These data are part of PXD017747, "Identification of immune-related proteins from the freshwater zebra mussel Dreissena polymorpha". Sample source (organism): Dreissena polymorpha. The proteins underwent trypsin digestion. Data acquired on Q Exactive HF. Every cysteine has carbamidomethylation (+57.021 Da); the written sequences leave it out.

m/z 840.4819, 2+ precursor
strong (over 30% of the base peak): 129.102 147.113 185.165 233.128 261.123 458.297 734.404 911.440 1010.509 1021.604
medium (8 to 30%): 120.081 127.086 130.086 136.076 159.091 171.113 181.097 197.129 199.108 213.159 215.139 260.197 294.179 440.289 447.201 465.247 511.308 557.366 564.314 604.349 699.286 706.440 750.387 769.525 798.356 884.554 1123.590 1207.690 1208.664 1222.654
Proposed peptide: VLPYWHDVIVPTIK
Est. probability: 0.99
Calculated mass: 1678.9447 Da
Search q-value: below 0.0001
Neutral mass: 1678.949 Da
Stretches of unproven order: V1-L2, P3-Y4, H6-D7, P11-T12
Fragment annotation:
mz,ion
147.113,y1
260.197,y2
458.297,y4
557.366,y5
769.525,y7
1021.604,y9
511.308,y9 2+
1207.690,y10
604.349,y10 2+
734.404,y12 2+
213.159,b2
911.440,b7
1010.509,b8
1123.590,b9
1222.654,b10
129.102,y1-H2O
130.086,y1-NH3
440.289,y4-H2O
185.165,a2
171.113,int. PT-CO
181.097,int. PT-H2O
197.129,int. VP
199.108,int. PT
215.139,int. TI
233.128,int. PY-CO
261.123,int. PY
447.201,int. PYW
465.247,int. HDVI
699.286,int. PYWHD
798.356,int. PYWHDV
136.076,immonium Y
159.091,immonium W